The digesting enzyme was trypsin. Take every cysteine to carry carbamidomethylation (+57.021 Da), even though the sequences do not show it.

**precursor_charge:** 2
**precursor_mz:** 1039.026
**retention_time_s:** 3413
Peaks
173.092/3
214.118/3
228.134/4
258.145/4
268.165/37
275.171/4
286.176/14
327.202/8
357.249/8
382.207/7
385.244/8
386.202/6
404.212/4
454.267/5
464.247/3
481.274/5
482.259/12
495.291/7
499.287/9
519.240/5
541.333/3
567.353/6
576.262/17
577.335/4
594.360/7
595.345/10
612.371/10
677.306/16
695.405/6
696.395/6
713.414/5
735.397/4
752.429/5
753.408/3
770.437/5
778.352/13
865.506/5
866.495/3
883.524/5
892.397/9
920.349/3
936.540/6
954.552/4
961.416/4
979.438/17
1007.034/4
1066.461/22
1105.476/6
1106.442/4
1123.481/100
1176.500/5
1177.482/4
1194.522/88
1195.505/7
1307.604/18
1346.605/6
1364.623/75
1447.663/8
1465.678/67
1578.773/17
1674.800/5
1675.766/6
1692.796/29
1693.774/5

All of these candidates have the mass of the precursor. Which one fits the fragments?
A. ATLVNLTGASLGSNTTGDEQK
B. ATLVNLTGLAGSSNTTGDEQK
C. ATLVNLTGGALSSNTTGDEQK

Option B: ATLVNLTGLAGSSNTTGDEQK.

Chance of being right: 99%
Marked peaks: b2 (173.092), internal-VN (214.118), internal-NL (228.134), y2-NH3 (258.145), b3-H2O (268.165), y2 (275.171), b3 (286.176), internal-LVN (327.202), a4 (357.249), b4 (385.244), y3-H2O (386.202), y3 (404.212), b5-H2O (481.274), b5-NH3 (482.259), b5 (499.287), y4 (519.240), y5 (576.262), b6-H2O (594.360), b6-NH3 (595.345), b6 (612.371), y6 (677.306), b7-H2O (695.405), b7-NH3 (696.395), b7 (713.414), b8-H2O (752.429), b8-NH3 (753.408), b8 (770.437), y7 (778.352), b9-H2O (865.506), b9-NH3 (866.495), b9 (883.524), y8 (892.397), b10-H2O (936.540), b10 (954.552), y9-H2O (961.416), y9 (979.438), y10 (1066.461), y11-H2O (1105.476), y11 (1123.481), y12-H2O (1176.500), y12-NH3 (1177.482), y12 (1194.522), y13 (1307.604), y14-H2O (1346.605), y14 (1364.623), y15-H2O (1447.663), y15 (1465.678), y16 (1578.773), y17-H2O (1674.800), y17-NH3 (1675.766), y17 (1692.796)